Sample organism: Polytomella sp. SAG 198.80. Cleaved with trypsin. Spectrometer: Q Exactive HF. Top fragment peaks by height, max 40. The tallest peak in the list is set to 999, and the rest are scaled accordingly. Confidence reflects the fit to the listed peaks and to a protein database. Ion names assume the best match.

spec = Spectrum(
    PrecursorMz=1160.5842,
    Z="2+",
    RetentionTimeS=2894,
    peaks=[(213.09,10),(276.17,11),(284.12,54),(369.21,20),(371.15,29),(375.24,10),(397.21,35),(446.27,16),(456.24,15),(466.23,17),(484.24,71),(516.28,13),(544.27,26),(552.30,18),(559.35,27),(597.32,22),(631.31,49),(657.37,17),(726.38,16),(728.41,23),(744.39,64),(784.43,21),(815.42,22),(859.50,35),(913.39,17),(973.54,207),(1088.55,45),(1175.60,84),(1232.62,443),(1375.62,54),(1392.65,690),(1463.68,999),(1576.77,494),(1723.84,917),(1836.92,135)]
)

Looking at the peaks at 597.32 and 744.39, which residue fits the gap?
Observed 147.07, residue mass 147.07, matched to phenylalanine (F).

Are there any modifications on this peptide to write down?
Yes, this peptide carries carbamidomethylation on C10.

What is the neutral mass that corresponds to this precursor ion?
(m/z − 1.00728) × 2 = 2319.154 Da.

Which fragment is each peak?
PD internal: 213.09
y(2): 276.17
PDA internal: 284.12
SPDA internal: 371.15
y(3): 375.24
PDAI internal: 397.21
y(4): 446.27
a(5): 456.24
b(5)-H2O: 466.23
b(5): 484.24
PDAIF internal: 544.27
y(5): 559.35
b(6): 597.32
b(7)-H2O: 726.38
b(7): 744.39
y(9): 859.50
y(10): 973.54
b(10): 1088.55
y(12): 1175.60
b(12): 1232.62
y(14)-NH3: 1375.62
y(14): 1392.65
y(15): 1463.68
y(16): 1576.77
y(17): 1723.84
y(18): 1836.92

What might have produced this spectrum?
ISPDAIFLAC[Carbamidomethyl]GSDNSGGVLAVTR
Probability correct: 99%
Competing matches: -

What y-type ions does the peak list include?
y2, y3, y4, y5, y9, y10, y12, y14, y15, y16, y17 and y18.

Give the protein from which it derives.
Clathrin heavy chain (PPAR00522_LOCUS12783, A0A7S0V4E8, Polytomella parva), residues 304 to 326.

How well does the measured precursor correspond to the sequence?
A theoretical m/z of 1160.5837 puts the error at +0.4 ppm.